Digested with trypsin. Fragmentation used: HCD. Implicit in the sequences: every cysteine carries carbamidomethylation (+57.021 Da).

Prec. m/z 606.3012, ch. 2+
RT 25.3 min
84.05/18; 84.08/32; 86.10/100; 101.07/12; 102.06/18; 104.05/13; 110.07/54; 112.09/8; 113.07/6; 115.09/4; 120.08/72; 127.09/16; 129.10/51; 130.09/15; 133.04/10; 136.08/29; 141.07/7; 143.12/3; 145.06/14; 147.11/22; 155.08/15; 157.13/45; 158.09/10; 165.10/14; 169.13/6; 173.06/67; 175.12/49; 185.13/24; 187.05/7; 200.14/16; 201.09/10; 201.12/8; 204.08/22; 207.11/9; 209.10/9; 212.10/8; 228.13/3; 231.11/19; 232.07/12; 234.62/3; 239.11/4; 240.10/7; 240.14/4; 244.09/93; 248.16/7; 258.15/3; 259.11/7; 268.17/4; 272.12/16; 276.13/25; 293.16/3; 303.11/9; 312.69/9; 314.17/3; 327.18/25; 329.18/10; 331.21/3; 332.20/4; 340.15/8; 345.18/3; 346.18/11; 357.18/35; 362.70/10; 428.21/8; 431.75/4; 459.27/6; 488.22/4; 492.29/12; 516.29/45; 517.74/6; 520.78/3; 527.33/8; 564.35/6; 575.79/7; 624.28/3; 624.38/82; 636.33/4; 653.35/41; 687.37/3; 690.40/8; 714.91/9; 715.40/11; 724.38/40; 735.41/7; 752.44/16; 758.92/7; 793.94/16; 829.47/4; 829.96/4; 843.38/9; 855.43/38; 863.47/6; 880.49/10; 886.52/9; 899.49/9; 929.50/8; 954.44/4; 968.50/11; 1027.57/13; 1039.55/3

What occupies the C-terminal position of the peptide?
Residue: arginine (R).

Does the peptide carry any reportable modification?
Yes; carbamylation on the N-terminus.

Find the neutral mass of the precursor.
(m/z − 1.00728) × 2 = 1210.588 Da.

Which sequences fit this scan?
[Carbamyl]-EALMAHGLGNR 0.99

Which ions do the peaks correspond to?
86.10  imm(L/I)
244.09  b2
173.06  b1
110.07  imm(H)
175.12  y1
157.13  AL-CO internal
516.29  y5
653.35  y6
724.38  y7
855.43  y8
357.18  b3
327.18  y6++
185.13  AL internal
84.05  imm(E-H2O)
102.06  imm(E)
145.06  a1
104.05  imm(M)
346.18  y3
329.18  a3
362.70  y7++
158.09  y1-NH3
209.10  AH internal
112.09  imm(R-NH3)
428.21  y8++
459.27  y4
488.22  b4
228.13  GLG internal
1039.55  y10

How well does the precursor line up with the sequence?
The expected m/z is 606.3011, making the error +0.1 ppm.